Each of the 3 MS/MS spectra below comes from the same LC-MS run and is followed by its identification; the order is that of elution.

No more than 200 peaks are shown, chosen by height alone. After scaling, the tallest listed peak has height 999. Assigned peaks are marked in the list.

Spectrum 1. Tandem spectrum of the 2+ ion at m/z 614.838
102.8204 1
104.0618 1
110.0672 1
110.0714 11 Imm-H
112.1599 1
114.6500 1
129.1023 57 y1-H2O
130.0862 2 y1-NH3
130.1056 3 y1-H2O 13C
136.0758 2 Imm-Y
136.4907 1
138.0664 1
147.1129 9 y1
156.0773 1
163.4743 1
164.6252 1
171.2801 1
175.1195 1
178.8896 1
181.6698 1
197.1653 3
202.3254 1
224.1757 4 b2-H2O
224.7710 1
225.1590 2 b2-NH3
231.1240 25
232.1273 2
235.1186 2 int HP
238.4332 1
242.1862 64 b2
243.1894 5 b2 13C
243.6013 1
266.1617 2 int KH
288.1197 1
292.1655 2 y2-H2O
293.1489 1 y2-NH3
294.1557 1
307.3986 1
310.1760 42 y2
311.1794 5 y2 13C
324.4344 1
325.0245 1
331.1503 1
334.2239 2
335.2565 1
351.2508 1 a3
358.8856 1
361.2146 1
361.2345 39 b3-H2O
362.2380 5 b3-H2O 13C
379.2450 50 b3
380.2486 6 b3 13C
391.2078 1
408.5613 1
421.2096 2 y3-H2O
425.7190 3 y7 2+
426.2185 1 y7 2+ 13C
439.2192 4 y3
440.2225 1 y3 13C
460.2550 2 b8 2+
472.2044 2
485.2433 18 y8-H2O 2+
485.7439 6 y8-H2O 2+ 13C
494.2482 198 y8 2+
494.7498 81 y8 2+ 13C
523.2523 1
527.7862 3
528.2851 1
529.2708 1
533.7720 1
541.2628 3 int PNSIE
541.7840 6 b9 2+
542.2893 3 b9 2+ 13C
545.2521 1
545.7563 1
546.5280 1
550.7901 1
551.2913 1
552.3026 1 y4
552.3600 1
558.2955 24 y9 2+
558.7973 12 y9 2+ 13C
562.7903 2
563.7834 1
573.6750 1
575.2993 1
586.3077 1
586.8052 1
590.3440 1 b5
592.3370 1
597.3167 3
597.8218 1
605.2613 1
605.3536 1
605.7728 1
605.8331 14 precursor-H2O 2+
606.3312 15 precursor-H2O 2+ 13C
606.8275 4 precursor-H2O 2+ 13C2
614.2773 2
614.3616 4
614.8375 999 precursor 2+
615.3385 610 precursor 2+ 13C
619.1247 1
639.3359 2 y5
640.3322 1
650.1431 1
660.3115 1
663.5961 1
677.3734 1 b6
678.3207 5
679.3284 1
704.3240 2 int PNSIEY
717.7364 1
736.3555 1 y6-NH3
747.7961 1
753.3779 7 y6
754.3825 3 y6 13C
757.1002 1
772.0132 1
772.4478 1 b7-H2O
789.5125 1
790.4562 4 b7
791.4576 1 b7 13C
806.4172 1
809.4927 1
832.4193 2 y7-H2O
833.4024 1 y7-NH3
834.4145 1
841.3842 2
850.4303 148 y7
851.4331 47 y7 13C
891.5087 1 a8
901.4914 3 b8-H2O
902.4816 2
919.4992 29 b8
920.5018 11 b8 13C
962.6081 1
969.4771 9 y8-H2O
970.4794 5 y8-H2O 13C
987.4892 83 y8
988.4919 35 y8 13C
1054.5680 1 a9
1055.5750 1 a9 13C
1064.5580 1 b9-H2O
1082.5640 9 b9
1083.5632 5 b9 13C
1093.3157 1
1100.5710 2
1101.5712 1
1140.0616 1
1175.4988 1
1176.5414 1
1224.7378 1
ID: IKHPNSIEYK (99%)

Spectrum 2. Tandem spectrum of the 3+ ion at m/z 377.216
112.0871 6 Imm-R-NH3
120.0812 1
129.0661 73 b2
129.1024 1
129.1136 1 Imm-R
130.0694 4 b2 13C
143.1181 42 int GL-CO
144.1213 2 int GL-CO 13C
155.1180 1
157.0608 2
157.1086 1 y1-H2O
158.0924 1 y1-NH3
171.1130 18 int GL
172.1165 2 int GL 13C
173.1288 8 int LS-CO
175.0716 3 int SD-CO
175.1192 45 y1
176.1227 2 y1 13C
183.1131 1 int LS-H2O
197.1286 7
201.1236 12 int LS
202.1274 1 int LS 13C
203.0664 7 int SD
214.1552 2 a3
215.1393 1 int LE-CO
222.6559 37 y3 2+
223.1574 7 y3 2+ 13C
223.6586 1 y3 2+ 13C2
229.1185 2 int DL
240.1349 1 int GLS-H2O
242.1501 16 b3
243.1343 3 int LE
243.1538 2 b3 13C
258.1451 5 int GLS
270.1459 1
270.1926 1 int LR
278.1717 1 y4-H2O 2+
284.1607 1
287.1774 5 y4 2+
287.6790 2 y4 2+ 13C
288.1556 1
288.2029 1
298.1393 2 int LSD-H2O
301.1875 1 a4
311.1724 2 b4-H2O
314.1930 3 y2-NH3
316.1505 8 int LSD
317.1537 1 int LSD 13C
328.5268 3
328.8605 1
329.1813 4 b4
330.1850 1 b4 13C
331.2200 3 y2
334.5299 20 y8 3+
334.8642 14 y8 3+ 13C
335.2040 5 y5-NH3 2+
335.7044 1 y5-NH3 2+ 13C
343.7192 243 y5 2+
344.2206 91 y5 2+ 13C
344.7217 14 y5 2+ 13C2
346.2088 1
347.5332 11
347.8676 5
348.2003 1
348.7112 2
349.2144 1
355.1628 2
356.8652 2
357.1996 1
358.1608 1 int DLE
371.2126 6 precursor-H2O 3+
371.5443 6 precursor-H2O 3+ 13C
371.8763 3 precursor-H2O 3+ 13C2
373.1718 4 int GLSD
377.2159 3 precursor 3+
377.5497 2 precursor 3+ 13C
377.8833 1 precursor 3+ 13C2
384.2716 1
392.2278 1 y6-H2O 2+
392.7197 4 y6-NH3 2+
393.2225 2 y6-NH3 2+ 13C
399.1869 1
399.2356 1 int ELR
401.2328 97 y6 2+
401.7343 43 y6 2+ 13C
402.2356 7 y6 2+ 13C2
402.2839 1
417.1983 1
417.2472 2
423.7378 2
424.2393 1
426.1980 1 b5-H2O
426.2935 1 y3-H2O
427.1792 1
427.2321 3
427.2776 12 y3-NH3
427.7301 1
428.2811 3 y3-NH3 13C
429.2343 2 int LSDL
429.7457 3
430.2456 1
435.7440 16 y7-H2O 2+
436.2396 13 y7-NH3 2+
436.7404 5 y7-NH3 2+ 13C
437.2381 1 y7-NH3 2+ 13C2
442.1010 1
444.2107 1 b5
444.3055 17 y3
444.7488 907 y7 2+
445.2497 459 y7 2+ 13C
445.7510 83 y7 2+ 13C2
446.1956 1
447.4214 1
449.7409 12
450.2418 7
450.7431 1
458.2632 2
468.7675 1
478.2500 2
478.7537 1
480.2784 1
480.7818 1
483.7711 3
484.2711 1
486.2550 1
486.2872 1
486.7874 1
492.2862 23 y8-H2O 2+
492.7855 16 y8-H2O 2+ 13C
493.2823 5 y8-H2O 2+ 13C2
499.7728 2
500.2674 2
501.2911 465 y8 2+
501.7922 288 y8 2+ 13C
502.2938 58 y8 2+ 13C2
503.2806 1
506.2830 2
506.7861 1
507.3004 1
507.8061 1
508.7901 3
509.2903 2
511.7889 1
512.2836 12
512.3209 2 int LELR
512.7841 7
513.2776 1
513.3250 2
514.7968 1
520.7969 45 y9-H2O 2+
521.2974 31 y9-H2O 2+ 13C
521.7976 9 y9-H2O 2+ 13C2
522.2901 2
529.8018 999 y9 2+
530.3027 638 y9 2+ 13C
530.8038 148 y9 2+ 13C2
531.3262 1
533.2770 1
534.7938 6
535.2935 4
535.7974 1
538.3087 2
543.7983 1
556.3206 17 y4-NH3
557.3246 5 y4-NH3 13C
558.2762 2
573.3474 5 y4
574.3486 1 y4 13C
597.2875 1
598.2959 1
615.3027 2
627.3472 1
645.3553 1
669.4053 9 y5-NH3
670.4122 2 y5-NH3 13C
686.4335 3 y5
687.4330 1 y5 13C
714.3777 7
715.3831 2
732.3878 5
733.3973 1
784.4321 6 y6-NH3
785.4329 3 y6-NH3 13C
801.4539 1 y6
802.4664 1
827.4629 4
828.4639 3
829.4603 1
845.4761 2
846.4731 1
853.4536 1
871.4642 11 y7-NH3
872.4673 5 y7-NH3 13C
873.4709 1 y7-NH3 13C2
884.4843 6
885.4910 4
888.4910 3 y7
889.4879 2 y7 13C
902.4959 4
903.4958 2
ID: AGLSDLELRR (99%)

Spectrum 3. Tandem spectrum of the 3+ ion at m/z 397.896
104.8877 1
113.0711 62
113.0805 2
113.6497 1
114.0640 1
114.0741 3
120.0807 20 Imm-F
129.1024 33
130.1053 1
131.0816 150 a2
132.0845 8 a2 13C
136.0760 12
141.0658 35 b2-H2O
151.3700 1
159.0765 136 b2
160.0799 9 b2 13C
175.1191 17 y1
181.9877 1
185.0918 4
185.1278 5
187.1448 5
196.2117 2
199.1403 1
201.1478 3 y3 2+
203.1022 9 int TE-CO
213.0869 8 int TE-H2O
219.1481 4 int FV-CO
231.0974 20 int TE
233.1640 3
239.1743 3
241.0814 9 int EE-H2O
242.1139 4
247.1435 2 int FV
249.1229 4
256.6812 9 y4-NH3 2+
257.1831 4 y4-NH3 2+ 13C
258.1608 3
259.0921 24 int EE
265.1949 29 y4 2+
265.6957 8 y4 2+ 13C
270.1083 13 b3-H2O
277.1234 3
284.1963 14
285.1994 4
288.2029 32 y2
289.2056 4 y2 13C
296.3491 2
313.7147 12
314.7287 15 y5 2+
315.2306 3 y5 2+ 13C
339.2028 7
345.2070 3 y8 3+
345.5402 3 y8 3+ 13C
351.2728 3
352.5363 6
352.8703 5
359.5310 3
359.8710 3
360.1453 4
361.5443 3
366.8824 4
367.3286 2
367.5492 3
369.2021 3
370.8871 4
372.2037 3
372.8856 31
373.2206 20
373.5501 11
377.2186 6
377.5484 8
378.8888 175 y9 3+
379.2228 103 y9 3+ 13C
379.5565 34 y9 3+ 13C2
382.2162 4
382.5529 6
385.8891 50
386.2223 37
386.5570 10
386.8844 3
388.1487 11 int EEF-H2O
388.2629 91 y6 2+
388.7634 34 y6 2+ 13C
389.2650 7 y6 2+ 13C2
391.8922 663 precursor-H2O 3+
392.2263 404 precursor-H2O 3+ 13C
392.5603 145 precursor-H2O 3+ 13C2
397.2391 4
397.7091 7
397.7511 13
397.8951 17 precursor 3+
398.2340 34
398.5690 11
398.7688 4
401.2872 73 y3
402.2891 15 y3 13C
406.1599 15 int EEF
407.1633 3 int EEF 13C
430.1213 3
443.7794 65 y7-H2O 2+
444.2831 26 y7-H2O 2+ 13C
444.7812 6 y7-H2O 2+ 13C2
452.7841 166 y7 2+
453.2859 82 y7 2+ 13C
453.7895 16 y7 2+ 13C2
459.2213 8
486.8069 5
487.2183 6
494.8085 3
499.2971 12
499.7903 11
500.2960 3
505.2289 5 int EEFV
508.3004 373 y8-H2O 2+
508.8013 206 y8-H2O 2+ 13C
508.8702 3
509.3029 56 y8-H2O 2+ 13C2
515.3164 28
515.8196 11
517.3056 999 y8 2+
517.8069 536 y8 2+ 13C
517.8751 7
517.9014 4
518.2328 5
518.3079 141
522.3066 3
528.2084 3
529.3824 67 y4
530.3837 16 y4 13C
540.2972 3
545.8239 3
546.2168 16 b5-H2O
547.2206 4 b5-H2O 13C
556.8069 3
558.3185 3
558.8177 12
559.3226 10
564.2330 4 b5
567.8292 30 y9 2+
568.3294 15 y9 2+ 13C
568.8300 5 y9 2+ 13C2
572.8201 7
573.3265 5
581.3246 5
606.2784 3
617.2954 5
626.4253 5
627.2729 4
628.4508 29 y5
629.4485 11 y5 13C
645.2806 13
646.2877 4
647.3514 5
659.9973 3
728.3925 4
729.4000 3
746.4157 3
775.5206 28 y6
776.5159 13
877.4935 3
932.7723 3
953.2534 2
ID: GTEEFVKILR (99%)

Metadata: Experimental condition: run type: standard. Acquired with HCD fragmentation. The peptides are synthetic standards.